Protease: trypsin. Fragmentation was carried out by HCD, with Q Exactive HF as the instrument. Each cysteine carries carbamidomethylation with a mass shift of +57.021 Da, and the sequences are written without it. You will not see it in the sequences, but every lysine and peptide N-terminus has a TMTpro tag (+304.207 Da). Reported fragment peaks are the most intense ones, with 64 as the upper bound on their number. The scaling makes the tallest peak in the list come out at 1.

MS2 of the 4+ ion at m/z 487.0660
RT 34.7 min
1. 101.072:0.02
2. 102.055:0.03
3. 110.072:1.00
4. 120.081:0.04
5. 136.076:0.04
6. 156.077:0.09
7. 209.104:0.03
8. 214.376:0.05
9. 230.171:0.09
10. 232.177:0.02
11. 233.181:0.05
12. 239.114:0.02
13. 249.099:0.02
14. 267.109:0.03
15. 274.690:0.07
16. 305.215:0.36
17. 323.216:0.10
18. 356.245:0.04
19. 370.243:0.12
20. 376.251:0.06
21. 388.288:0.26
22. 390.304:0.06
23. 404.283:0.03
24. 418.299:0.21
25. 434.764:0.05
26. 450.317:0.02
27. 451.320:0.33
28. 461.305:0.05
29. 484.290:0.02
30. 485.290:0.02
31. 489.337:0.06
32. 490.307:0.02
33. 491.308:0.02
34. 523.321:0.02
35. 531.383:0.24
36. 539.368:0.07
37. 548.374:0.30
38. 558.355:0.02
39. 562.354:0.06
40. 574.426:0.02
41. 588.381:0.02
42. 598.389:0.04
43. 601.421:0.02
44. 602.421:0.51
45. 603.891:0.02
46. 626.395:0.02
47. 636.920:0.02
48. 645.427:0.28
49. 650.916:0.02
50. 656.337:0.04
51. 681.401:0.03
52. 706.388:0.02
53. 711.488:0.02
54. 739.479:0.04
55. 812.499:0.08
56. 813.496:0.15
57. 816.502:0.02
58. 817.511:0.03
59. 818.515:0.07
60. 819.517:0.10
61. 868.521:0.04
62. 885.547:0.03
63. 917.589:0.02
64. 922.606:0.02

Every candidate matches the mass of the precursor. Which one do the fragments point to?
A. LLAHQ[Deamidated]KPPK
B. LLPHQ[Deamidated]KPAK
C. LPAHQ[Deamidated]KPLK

A - LLAHQ[Deamidated]KPPK. Matching the b and y ions to the spectrum gives 15 for A, 3 for B and 2 for C.

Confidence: 99%
Annotated peaks: 451.32 y1 | 548.37 y2 | 274.69 y2²⁺ | 645.43 y3 | 323.22 y3²⁺ | 539.37 y4²⁺ | 603.89 y5²⁺ | 418.30 b1 | 531.38 b2 | 602.42 b3 | 739.48 b4 | 370.24 b4²⁺ | 868.52 b5 | 434.76 b5²⁺ | 650.92 b6²⁺ | 390.30 a1 | 574.43 a3 | 711.49 a4 | 209.10 int(AH) | 239.11 int(HQ[Deamidated]-CO) | 267.11 int(HQ[Deamidated]) | 562.35 int(Q[Deamidated]K) | 110.07 immonium H | 305.22 cleaved tag